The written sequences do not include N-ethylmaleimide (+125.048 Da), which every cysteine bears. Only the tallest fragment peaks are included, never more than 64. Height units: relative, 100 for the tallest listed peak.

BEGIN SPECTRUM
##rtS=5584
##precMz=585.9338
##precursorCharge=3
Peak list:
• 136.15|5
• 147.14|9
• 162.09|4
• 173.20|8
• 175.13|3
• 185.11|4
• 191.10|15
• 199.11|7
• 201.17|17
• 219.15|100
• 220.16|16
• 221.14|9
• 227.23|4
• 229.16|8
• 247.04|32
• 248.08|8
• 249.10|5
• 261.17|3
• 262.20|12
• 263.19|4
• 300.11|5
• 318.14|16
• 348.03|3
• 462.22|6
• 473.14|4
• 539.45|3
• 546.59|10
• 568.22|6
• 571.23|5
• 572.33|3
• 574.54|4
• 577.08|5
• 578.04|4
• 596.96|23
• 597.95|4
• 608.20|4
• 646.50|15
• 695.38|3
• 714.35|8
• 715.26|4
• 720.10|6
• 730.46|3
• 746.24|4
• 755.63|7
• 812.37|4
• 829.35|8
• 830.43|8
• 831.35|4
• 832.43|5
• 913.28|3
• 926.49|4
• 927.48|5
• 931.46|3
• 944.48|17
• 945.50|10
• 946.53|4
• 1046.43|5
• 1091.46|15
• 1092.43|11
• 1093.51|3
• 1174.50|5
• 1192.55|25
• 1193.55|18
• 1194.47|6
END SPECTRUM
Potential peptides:
1. [Acetyl]-GFAFVTFDDHDTVDK: moderate, 80%
Neutral mass: 1754.780 Da
Identified fragments:
147.14  y_1
262.20  y_2
462.22  y_4
714.35  y_6
829.35  y_7
944.48  y_8
1091.46  y_9
546.59  y_9++
1192.55  y_10
596.96  y_10++
646.50  y_11++
247.04  b_2
318.14  b_3
812.37  b_7
927.48  b_8
1174.50  y_10-H2O
229.16  b_2-H2O
300.11  b_3-H2O
219.15  a_2
715.26  y_6 isotope
945.50  y_8 isotope
1092.43  y_9 isotope
1193.55  y_10 isotope

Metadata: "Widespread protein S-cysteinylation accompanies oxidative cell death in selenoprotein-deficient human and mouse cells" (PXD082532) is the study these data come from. Species listed for the study: Homo sapiens and Mus musculus. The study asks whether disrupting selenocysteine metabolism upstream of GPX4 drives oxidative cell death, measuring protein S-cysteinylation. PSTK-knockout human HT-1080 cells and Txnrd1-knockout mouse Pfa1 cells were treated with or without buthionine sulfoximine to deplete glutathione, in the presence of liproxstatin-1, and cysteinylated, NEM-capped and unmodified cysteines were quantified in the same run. Sample details: extract: in-gel tryptic digest. Proteolytic enzyme: trypsin. Recorded with HCD fragmentation (instrument: Orbitrap Fusion Lumos). Low-resolution MS/MS; allow 0.5 m/z on fragment masses.